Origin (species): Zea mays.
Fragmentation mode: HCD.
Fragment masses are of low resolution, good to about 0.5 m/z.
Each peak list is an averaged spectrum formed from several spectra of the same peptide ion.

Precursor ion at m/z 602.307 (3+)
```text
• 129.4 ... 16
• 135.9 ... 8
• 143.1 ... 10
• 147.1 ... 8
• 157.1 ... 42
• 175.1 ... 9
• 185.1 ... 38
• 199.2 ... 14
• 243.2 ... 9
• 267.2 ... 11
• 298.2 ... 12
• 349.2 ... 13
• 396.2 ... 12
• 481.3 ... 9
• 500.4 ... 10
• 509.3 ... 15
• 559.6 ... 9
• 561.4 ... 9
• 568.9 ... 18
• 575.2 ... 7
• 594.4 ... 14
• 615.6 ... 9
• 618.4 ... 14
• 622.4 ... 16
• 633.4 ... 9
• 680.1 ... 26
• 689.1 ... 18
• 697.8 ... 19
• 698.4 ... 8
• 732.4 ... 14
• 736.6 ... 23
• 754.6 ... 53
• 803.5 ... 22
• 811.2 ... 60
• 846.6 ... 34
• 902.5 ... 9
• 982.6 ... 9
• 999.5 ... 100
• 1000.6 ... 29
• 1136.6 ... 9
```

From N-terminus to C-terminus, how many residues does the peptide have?
Number of residues: 17.

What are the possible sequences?
LALLEEHPVANGPDSDK
Posterior probability: 0.99

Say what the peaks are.
y1 = 147.1, y3 = 349.2, y3++ = 175.1, y5 = 561.4, y6 = 618.4, y7 = 732.4, y8 = 803.5, y9 = 902.5, y10 = 999.5, y10++ = 500.4, y11 = 1136.6, y11++ = 568.9, y12++ = 633.4, y13++ = 697.8, y14++ = 754.6, y15++ = 811.2, y16++ = 846.6, b2 = 185.1, b3 = 298.2, b11++ = 594.4, y13-H2O++ = 689.1, a2 = 157.1, y10 isotope = 1000.6

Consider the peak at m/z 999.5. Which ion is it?
That peak, m/z 999.5, is y10: the last 10 residues (PVANGPDSDK), charge 1+.

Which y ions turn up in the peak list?
y1, y3, y5, y6, y7, y8, y9, y10, y11, y12, y13, y14, y15 and y16.

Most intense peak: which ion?
m/z 999.5 is due to y10, that is, the last 10 residues (PVANGPDSDK), charge 1+.